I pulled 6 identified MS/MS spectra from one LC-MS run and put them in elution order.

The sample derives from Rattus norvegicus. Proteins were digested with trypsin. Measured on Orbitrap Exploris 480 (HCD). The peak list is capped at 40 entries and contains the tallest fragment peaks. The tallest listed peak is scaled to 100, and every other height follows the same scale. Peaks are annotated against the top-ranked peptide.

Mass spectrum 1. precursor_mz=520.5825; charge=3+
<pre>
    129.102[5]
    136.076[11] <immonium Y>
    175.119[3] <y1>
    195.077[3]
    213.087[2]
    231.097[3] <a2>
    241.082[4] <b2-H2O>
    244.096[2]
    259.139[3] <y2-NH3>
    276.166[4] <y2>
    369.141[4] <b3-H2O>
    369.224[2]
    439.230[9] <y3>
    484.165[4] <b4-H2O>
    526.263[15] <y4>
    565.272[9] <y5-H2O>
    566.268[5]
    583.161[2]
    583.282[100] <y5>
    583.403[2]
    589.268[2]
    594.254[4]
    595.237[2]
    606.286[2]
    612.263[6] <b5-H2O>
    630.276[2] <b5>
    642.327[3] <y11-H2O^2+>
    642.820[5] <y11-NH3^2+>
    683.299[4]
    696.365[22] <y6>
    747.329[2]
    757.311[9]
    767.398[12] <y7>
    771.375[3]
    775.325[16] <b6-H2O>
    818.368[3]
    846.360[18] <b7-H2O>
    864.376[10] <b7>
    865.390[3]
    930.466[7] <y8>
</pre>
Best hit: EEQDKYAIGSYTR 99%
Mods: none; Molecular formula: C67H102N18O25; Theoretical neutral mass: 1558.7264 Da; Bonds covered: 8 of 12; Protein match: Acetyl-CoA acetyltransferase, mitochondrial (Acat1, P17764)

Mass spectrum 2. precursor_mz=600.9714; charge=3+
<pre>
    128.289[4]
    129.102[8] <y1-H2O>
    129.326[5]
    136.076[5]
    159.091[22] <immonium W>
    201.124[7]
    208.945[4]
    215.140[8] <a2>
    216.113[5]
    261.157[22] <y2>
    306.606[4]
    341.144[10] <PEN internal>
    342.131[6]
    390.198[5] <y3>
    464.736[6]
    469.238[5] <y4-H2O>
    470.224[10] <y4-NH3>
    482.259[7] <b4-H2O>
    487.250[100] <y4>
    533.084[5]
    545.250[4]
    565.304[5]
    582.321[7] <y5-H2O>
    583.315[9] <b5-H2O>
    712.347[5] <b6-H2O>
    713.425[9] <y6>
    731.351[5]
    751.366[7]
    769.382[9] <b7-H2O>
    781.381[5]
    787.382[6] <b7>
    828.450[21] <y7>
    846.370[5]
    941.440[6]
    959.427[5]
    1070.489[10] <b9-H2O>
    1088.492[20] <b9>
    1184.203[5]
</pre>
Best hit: ELKETEGWDILPENK 90%
Mods: none; Molecular formula: C80H125N19O28; Theoretical neutral mass: 1799.8941 Da; Bonds covered: 6 of 14; Protein match: Aspartyl aminopeptidase (Dnpep, A6JW17)

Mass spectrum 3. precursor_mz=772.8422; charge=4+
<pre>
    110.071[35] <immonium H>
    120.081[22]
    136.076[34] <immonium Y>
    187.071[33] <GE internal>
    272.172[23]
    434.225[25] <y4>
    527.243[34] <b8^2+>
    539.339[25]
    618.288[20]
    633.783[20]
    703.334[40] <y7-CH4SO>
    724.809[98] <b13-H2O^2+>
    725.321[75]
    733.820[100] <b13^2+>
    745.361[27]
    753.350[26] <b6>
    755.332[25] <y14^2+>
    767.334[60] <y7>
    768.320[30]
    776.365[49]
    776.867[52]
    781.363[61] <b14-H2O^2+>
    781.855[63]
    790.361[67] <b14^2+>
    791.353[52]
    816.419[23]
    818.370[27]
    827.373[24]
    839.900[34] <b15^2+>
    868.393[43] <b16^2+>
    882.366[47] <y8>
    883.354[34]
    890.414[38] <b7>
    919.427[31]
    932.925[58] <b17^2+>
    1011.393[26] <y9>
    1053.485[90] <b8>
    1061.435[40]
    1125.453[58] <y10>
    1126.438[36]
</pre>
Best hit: HGVC[+57.0215]WIHYPDGGSLVGEVNEDGEM[+15.9949]TGEK 90%
Mods: carbamidomethylation on C4 and oxidation on M24; Molecular formula: C131H194N36O47S2; Theoretical neutral mass: 3087.3339 Da; Bonds covered: 13 of 27

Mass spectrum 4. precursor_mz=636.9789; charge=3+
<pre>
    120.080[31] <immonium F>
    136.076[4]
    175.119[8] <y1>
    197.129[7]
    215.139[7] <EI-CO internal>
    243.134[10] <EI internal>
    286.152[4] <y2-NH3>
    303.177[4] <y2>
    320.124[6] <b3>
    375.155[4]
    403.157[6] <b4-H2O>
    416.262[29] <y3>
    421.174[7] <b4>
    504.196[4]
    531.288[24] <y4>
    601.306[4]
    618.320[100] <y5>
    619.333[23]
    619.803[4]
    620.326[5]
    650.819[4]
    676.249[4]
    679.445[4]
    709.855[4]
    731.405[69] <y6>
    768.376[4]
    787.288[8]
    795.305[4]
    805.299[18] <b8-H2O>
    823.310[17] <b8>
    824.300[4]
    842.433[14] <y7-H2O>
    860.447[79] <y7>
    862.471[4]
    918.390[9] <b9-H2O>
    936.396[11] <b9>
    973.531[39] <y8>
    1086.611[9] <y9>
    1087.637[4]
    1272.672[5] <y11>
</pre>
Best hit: DGFTSEGEILEISDIQR 99%
Mods: none; Molecular formula: C81H129N21O32; Theoretical neutral mass: 1907.9113 Da; Bonds covered: 12 of 16; Protein match: IgLON family member 5 (Iglon5, A0ABK0LA63)

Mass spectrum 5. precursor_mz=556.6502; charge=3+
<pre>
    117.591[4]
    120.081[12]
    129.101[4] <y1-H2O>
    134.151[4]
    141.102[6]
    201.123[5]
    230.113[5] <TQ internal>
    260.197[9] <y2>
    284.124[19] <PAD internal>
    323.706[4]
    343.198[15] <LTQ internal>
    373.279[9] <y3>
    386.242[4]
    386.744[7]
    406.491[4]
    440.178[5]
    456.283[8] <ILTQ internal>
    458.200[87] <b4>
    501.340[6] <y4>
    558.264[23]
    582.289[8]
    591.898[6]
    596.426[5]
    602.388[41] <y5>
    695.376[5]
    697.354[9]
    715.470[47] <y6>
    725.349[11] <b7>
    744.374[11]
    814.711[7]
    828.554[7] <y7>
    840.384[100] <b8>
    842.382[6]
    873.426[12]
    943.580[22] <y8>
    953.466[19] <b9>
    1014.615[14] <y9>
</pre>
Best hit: RGEDVPADILTQILK 99%
Mods: none; Molecular formula: C73H126N20O24; Theoretical neutral mass: 1666.9254 Da; Bonds covered: 9 of 14

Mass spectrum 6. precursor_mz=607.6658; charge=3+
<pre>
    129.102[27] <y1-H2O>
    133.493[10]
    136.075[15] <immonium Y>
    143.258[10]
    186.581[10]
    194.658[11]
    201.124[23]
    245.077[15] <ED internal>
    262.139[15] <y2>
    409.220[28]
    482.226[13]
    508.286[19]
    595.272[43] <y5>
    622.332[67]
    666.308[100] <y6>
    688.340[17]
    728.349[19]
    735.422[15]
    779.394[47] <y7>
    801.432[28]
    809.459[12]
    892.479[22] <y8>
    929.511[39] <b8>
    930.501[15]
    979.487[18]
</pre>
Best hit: LKPEGLYQLLAGFEDK 90%
Mods: none; Molecular formula: C85H133N19O25; Theoretical neutral mass: 1819.9720 Da; Bonds covered: 5 of 15; Protein match: Inosine triphosphate pyrophosphatase (Itpa, D3ZW55)
Likely co-fragmented peptide: EGVVDLDLDELNVYAR, charge 3, m/z 607.31; its peaks: 409.220: y3 | 508.286: y4 | 622.332: y5 | 728.349: b7 | 979.487: y8